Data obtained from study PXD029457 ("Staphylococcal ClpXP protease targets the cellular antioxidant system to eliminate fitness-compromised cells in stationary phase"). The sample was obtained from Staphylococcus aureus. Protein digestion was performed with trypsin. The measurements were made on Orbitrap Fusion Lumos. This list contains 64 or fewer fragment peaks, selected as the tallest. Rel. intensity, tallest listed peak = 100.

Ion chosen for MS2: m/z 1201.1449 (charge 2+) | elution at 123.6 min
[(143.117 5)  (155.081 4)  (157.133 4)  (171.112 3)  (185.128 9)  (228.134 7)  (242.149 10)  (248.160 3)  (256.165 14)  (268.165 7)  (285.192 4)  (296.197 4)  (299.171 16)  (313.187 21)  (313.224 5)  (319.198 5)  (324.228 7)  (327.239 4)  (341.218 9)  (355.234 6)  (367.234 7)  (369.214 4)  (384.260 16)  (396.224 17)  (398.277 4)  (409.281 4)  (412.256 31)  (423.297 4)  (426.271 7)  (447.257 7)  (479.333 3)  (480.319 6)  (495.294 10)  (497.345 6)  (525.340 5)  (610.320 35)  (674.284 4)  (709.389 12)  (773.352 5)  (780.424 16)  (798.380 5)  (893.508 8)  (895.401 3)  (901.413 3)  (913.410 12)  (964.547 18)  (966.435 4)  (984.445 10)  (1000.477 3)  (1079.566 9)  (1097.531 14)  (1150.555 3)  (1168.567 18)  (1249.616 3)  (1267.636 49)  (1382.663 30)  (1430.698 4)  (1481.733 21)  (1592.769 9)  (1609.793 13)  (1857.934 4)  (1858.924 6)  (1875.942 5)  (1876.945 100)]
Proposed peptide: AIAVGIPGIQVDGMDALAVYQATK
Probability correct: 99%
Formula: C107H177N27O33S
Calculated mass: 2400.2723 Da
Backbone bonds with an ion: 18 of 23
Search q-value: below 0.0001
Protein: Pyruvate dehydrogenase E1 component subunit alpha (pdhA, P60089)
Taxon: Staphylococcus aureus
Neutral mass: 2400.275 Da
Peaks accounted for:
y18	1876.95
y12	1267.64
y5	610.32
b5	412.26
y13	1382.66
y14	1481.73
y9	964.55
int. PGIQ	396.22
int. GIQ	299.17
a5	384.26
y7	780.42
b3	256.17
y15	1609.79
y6	709.39
int. PGIQV	495.29
int. IQ	242.15
b2	185.13
y15-NH3	1592.77
y10	1079.57
int. IQV	341.22
y8	893.51
int. GIP	268.17
y4	447.26
int. QV	228.13
int. VGIP	367.23
b4	355.23
a6	497.35
y18-H2O	1858.92
y3	319.20
int. AV-CO	143.12
b6	525.34
int. PG	155.08
a4	327.24
a2	157.13
y12-H2O	1249.62
int. AV	171.11
y2	248.16